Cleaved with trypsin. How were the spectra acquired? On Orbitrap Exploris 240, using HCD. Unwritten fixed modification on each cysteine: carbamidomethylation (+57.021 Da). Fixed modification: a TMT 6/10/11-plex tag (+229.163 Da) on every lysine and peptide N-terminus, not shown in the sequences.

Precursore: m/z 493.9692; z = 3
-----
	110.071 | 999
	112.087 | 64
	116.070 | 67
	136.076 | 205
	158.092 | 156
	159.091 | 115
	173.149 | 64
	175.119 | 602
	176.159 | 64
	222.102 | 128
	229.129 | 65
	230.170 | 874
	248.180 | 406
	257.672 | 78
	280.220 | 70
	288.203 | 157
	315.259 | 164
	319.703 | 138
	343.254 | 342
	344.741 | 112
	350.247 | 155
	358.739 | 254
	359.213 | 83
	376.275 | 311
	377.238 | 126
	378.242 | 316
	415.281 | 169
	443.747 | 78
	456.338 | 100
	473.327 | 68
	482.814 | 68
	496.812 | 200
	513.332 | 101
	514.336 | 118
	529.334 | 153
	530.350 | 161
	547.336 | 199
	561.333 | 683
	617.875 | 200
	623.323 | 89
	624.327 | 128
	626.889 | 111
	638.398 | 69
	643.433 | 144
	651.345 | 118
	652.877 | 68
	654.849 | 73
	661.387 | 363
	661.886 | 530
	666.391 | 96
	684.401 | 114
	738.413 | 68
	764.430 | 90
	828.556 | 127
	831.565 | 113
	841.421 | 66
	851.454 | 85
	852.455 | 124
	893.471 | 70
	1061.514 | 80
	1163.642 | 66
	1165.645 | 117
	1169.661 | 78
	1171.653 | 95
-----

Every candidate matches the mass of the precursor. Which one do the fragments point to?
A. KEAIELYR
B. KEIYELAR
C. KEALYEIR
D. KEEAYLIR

Which one? B, KEIYELAR. How many b and y ions does each candidate match? 4 for A, 9 for B, 5 for C and 5 for D.

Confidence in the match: very strong
Marked peaks:
* 112.087 = imm(R-17)
* 136.076 = imm(Y)
* 158.092 = y(1)-17
* 175.119 = y(1)
* 229.129 = y(2)-17
* 230.170 = tag ion
* 358.739 = b(2)^2
* 415.281 = b(3)^2
* 496.812 = b(4)^2
* 561.333 = b(5)^2
* 617.875 = b(6)^2
* 651.345 = y(5)
* 764.430 = y(6)
* 893.471 = y(7)